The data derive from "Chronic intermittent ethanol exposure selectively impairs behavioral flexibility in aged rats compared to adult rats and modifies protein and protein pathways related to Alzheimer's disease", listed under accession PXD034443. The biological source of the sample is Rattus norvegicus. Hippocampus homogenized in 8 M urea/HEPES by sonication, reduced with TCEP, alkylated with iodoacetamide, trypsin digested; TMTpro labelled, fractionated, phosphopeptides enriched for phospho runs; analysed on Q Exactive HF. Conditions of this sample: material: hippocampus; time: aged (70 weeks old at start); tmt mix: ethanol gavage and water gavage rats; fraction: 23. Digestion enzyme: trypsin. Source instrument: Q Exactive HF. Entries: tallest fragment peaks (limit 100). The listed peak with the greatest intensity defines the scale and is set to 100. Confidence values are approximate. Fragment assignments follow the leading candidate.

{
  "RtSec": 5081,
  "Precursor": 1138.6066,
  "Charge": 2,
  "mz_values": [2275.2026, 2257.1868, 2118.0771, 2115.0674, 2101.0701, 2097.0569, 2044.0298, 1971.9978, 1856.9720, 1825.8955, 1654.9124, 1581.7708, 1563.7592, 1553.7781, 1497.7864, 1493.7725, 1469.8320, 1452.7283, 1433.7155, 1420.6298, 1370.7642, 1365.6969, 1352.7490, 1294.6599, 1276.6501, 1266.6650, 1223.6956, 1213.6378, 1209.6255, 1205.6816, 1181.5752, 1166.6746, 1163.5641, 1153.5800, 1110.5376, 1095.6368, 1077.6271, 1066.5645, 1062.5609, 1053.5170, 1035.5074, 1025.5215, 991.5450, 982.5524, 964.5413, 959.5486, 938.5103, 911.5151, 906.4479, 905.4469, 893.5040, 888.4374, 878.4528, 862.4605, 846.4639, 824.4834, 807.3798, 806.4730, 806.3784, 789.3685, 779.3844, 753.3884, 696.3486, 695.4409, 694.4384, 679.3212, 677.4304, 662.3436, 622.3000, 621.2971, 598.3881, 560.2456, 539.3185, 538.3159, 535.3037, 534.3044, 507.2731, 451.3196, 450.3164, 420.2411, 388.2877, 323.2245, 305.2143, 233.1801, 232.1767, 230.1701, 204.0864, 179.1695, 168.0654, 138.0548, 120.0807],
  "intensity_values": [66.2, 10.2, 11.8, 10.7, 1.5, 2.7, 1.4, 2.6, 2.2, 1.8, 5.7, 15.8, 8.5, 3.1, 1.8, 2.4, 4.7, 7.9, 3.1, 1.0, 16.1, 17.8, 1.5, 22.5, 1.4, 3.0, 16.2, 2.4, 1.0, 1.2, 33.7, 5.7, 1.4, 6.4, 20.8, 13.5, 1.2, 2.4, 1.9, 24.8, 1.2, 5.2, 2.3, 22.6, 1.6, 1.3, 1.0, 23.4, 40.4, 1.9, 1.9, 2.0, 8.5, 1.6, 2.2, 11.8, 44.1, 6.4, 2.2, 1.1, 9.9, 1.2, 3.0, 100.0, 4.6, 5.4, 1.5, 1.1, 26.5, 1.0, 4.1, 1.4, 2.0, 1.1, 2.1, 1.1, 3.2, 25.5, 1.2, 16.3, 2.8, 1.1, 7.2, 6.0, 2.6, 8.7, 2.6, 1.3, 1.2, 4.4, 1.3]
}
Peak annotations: 120.0807 F immonium | 305.2143 tag ion | 420.2411 b1 | 451.3196 y1 | 507.2731 b2 | 598.3881 y2 | 622.3000 b3 | 677.4304 y3-H2O | 679.3212 b4 | 695.4409 y3 | 779.3844 a5 | 789.3685 b5-H2O | 806.4730 y4-H2O | 807.3798 b5 | 824.4834 y4 | 878.4528 a6 | 888.4374 b6-H2O | 893.5040 y5-H2O | 906.4479 b6 | 911.5151 y5 | 964.5413 y6-H2O | 982.5524 y6 | 1025.5215 a7 | 1035.5074 b7-H2O | 1053.5170 b7 | 1077.6271 y7-H2O | 1095.6368 y7 | 1110.5376 b8 | 1153.5800 a9 | 1163.5641 b9-H2O | 1166.6746 y8 | 1181.5752 b9 | 1205.6816 y9-H2O | 1223.6956 y9 | 1266.6650 a10 | 1276.6501 b10-H2O | 1294.6599 b10 | 1352.7490 y10-H2O | 1365.6969 b11 | 1370.7642 y10 | 1452.7283 b12 | 1469.8320 y11 | 1553.7781 a13 | 1563.7592 b13-H2O | 1581.7708 b13 | 1654.9124 y13 | 1825.8955 b15 | 1856.9720 y15
Peptide call: (+304.21)-DSDGQVFGALASEPFK(+304.21)
Assignment confidence: 0.99
Other possibilities: none close
PTMs: a TMTpro tag on the N-terminus and a TMTpro tag on K16 | Formula: C90[13C]14H160N20[15N]4O32 | Monoisotopic mass: 2275.1982 Da | Precursor mass error: +0.2 ppm | Explained intensity: 77% | Bonds covered: 15 of 15 | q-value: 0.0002 | Organism: Rattus norvegicus | Precursor neutral mass: 2275.199 Da | Order taken from the database: none